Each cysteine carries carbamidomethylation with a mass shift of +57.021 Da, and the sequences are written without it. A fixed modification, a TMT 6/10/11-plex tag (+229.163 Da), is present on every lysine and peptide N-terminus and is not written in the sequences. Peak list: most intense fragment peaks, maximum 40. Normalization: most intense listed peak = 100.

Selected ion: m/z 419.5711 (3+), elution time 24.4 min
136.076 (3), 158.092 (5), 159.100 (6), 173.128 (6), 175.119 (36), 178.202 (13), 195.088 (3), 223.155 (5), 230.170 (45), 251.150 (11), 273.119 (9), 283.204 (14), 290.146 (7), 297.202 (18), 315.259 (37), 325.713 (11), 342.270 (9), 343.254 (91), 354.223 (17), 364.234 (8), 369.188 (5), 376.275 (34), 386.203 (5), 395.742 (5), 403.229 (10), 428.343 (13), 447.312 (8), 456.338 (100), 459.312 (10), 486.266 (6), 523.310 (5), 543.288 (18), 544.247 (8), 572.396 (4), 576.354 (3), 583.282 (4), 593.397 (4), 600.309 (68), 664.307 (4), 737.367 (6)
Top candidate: ILHGGM(+15.99)IDR
Confidence in the match: 99%
Modified residues: oxidation on M6
Molecular formula: C51[13C]4H94N15[15N]O15S
Precursor error: +0.4 ppm
Share of listed intensity explained: 78%
Bonds covered: 8 of 8
Protein match: Protein PALS2 (Pals2, Q9JLB0)
Location: 156-164
Protein's organism: Mus musculus
Measured neutral mass: 1255.691 Da
Order not shown by the fragments: none
Marked peaks: 175.119: y(1), 290.146: y(2), 403.229: y(3), 664.307: y(6), 343.254: b(1), 456.338: b(2), 593.397: b(3), 297.202: b(3)++, 325.713: b(4)++, 354.223: b(5)++, 158.092: y(1)-NH3, 273.119: y(2)-NH3, 386.203: y(3)-NH3, 486.266: y(4)-CH4SO, 543.288: y(5)-CH4SO, 600.309: y(6)-CH4SO, 737.367: y(7)-CH4SO, 315.259: a(1), 428.343: a(2), 195.088: HG internal, 223.155: LH-CO internal, 251.150: LH internal, 230.170: cleaved tag

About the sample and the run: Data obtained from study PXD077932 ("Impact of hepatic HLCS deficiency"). The sample is from Mus musculus. Sample conditions: run type: fraction series; material: liver; genotype: Hlcs floxed; time: 24 h fasted; tmt mix: eGFP-injected control and iCre-injected Hlcs liver knockout; fraction: 2. The protease here was trypsin. Mass spectrometer Orbitrap Fusion Lumos, fragmentation HCD.